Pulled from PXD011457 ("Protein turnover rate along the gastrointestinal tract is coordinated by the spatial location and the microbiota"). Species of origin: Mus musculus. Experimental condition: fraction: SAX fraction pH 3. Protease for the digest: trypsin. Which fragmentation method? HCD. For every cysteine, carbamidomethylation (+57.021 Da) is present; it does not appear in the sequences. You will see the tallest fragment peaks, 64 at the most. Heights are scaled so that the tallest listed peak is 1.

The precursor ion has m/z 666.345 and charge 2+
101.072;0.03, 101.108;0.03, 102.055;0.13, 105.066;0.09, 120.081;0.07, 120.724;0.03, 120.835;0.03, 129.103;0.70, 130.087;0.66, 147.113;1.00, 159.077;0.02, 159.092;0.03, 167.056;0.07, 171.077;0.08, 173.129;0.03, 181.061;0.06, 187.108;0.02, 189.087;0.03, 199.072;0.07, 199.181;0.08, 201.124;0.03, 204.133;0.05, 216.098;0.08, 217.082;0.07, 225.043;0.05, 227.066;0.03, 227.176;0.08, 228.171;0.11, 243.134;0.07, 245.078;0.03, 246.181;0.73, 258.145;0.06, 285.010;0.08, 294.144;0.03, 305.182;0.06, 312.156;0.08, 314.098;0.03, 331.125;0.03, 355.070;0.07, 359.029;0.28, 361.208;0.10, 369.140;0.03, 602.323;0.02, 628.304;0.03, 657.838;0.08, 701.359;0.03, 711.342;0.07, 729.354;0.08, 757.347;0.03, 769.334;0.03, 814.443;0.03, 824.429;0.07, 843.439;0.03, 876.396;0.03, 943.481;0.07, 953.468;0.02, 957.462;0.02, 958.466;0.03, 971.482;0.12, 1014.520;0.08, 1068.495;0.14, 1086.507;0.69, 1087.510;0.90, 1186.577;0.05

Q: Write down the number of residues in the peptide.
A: The peptide is 11 residues long.

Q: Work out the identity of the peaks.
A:
  147.113 y(1)
  1087.510 b(9) iso1
  246.181 y(2)
  129.103 y(1)-H2O
  1086.507 b(9)
  130.087 y(1)-NH3
  1068.495 b(9)-H2O
  102.055 a(1)
  971.482 b(8)
  228.171 y(2)-H2O
  361.208 y(3)
  657.838 prec-NH3 2+
  312.156 b(3)-H2O
  729.354 b(6)
  824.429 b(7)-H2O
  711.342 b(6)-H2O
  217.082 b(2)
  243.134 internal LE
  199.072 b(2)-H2O
  943.481 a(8)
  245.078 internal ED
  201.124 internal SL
  173.129 internal SL-CO
  701.359 a(6)
  101.108 immonium K
  189.087 a(2)
  227.066 internal ED-H2O
  953.468 b(8)-H2O

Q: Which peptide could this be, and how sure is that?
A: ESLERNLEDVK (prob. 99%)

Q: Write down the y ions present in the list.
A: y1, y2 and y3.

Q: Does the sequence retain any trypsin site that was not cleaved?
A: 1 altogether: after R5.